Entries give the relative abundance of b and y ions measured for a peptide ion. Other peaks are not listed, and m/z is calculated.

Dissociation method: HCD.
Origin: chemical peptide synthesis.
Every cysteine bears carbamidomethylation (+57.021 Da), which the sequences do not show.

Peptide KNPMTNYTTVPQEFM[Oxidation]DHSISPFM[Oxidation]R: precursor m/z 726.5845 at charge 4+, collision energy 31
(175.12,197) <y1> / (235.12,31) <y3++> / (243.15,97) <b2> /
(340.20,18) <b3> / (425.20,84) <b7++> / (471.24,71) <b4> /
(475.72,41) <b8++> / (495.74,49) <y8++> / (566.28,206) <y4> /
(572.29,72) <b5> / (585.26,378) <y14+++> / (626.78,22) <y10++> /
(653.31,273) <y5> / (686.33,353) <b6> / (688.34,60) <b12++> /
(700.31,110) <y11++> / (764.83,130) <y12++> / (766.39,117) <y6> /
(812.37,54) <b21+++> / (826.39,51) <b14++> / (828.86,105) <y13++> /
(849.39,164) <b7> / (853.42,174) <y7> / (861.39,43) <b22+++> /
(877.39,999) <y14++> / (926.92,42) <y15++> / (950.44,69) <b8> /
(977.45,54) <y16++> / (990.48,151) <y8> / (1051.49,203) <b9> /
(1105.51,60) <y9> / (1150.56,85) <b10>

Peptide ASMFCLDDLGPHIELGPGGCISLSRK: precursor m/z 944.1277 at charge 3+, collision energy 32
(147.11,140) <y1> / (159.08,141) <b2> / (290.12,260) <b3> /
(390.25,71) <y3> / (437.19,82) <b4> / (537.79,333) <y10++> /
(566.30,240) <y11++> / (590.36,197) <y5> / (622.84,74) <y12++> /
(687.36,95) <y13++> / (703.45,86) <y6> / (743.91,89) <y14++> /
(812.44,145) <y15++> / (860.96,323) <y16++> / (889.47,618) <y17++> /
(920.50,182) <y8> / (946.01,719) <y18++> / (977.52,94) <y9> /
(1003.53,528) <y19++> / (1061.04,999) <y20++> / (1074.57,425) <y10> /
(1117.58,925) <y21++> / (1131.59,630) <y11> / (1197.60,926) <y22++> /
(1244.68,319) <y12> / (1271.13,570) <y23++> / (1336.65,166) <y24++> /
(1373.72,477) <y13> / (1486.80,179) <y14>

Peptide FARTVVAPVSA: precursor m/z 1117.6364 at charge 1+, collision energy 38
(219.11,794) <b2> / (373.21,986) <y4> / (375.21,999) <b3> /
(444.25,258) <y5> / (476.26,452) <b4> / (575.33,492) <b5> /
(674.40,679) <b6> / (745.44,666) <b7> / (1028.59,368) <b10>

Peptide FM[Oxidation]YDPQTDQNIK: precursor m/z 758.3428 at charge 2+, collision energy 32
(147.11,80) <y1> / (260.20,41) <y2> / (295.11,801) <b2> /
(374.24,67) <y3> / (458.17,86) <b3> / (472.25,115) <y8++> /
(502.30,124) <y4> / (573.20,143) <b4> / (617.33,90) <y5> /
(684.81,7) <y11++> / (718.37,142) <y6> / (846.43,36) <y7> /
(943.48,999) <y8> / (1058.51,146) <y9> / (1221.57,259) <y10>

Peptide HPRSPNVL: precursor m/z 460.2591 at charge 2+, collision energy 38
(132.10,118) <y1> / (231.17,43) <y2> / (235.12,93) <b2> /
(239.63,36) <b4++> / (288.16,41) <b5++> / (345.18,451) <b6++> /
(391.22,26) <b3> / (394.71,51) <b7++> / (442.27,44) <y4> /
(478.25,39) <b4> / (529.30,20) <y5> / (575.30,5) <b5> /
(685.40,55) <y6> / (689.35,668) <b6> / (782.45,999) <y7> /
(788.42,39) <b7>

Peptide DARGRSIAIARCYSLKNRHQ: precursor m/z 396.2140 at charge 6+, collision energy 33
(147.08,200) <y1> / (187.07,28) <b2> / (277.64,20) <y4++> /
(278.65,131) <b5++> / (284.14,87) <y2> / (294.83,30) <y7+++> /
(322.17,376) <b6++> / (341.69,298) <y5++> / (343.17,15) <b3> /
(378.71,524) <b7++> / (389.90,184) <b11+++> / (398.23,223) <y6++> /
(414.23,999) <b8++> / (440.24,68) <y3> / (441.75,298) <y7++> /
(443.24,204) <b12+++> / (454.57,63) <y10+++> / (470.77,90) <b9++> /
(478.25,517) <y11+++> / (497.59,57) <b13+++> / (506.29,33) <b10++> /
(515.94,170) <y12+++> / (526.60,84) <b14+++> / (539.62,94) <y13+++> /
(554.28,370) <y4> / (556.30,26) <b5> / (584.34,36) <b11++> /
(603.30,35) <y9++> / (664.35,18) <b12++> / (682.37,211) <y5> /
(716.86,23) <y11++> / (756.41,17) <b7> / (795.46,21) <y6> /
(865.47,15) <y14++>

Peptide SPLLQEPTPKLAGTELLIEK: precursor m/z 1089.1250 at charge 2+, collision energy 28
(147.11,41) <y1> / (185.09,29) <b2> / (276.16,316) <y2> /
(298.18,465) <b3> / (389.24,353) <y3> / (411.26,355) <b4> /
(502.32,207) <y4> / (539.32,355) <b5> / (615.41,140) <y5> /
(668.36,999) <b6> / (755.45,125) <y14++> / (781.92,187) <b15++> /
(819.97,83) <y15++> / (838.47,422) <b16++> / (866.46,175) <b8> /
(884.00,225) <y16++> / (895.01,425) <b17++> / (902.52,117) <y8> /
(940.54,290) <y17++> / (951.55,189) <b18++> / (973.56,96) <y9> /
(997.08,192) <y18++> / (1016.07,195) <b19++> / (1086.64,36) <y10> /
(1091.61,30) <b10> / (1275.73,86) <b12> / (1311.79,222) <y12> /
(1509.89,736) <y14> / (1562.84,41) <b15> / (1638.93,144) <y15> /
(1675.93,32) <b16> / (1789.01,45) <b17>

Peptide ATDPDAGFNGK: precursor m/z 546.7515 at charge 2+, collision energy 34
(147.11,25) <y1> / (173.09,190) <b2> / (204.13,84) <y2> /
(288.12,63) <b3> / (318.18,194) <y3> / (354.67,3) <y7++> /
(385.17,4) <b4> / (403.20,733) <y8++> / (460.71,58) <y9++> /
(465.25,102) <y4> / (500.20,8) <b5> / (522.27,337) <y5> /
(571.24,10) <b6> / (593.30,512) <y6> / (628.26,4) <b7> /
(708.33,440) <y7> / (775.33,7) <b8> / (805.38,999) <y8> /
(920.41,222) <y9> / (1021.46,15) <y10>

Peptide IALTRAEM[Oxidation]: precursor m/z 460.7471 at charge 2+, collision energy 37
(166.05,196) <y1> / (185.13,607) <b2> / (295.10,20) <y2> /
(298.21,13) <b3> / (366.13,35) <y3> / (368.69,10) <y6++> /
(399.26,5) <b4> / (522.23,99) <y4> / (555.36,41) <b5> /
(623.28,600) <y5> / (626.40,11) <b6> / (736.37,999) <y6> /
(755.44,51) <b7> / (807.40,875) <y7>